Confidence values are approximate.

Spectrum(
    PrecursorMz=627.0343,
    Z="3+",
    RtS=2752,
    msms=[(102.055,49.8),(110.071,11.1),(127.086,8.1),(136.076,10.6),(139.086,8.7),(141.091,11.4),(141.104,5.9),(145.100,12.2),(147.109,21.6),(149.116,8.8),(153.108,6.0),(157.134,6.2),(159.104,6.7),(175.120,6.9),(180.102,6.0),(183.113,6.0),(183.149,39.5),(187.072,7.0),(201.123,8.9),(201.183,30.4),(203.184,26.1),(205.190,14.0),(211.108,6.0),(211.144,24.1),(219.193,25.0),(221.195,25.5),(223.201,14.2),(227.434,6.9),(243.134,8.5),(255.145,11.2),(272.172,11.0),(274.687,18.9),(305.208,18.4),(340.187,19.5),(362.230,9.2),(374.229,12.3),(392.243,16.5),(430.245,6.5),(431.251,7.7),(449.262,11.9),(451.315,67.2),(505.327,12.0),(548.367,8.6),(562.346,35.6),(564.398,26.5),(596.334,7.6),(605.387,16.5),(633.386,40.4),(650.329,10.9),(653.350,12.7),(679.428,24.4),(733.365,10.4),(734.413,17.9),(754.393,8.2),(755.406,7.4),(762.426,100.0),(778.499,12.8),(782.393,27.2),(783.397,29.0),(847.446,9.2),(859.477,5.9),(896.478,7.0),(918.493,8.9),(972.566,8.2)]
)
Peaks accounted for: 451.315 y1 +K(itraq8); 564.398 y2 +L; 679.428 y3 +D; 778.499 y4 +V; 392.243 b1 +(itraq8)-S; 505.327 b2 +L; 562.346 b3 +G; 633.386 b4 +A; 762.426 b5 +E; 859.477 b6 +P; 972.566 b7 +L; 605.387 a4; 340.187 int. EPL; 102.055 imm E
Putative peptide: (itraq8)-SLGAEPLEVDLK(itraq8)
Confidence: 99%
Not ruled out: none
Monoisotopic mass: 1878.0924 Da
Bond coverage: 11 of 11
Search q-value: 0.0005
Order not shown by the fragments: none

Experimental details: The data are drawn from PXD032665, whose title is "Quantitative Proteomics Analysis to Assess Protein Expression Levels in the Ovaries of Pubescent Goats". Species: Capra hircus. Sample conditions: strain: Anhui white goat; material: ovary; itraq mix: prepubertal and pubertal ovaries. Digestion protease: trypsin. The instrument was Q Exactive HF.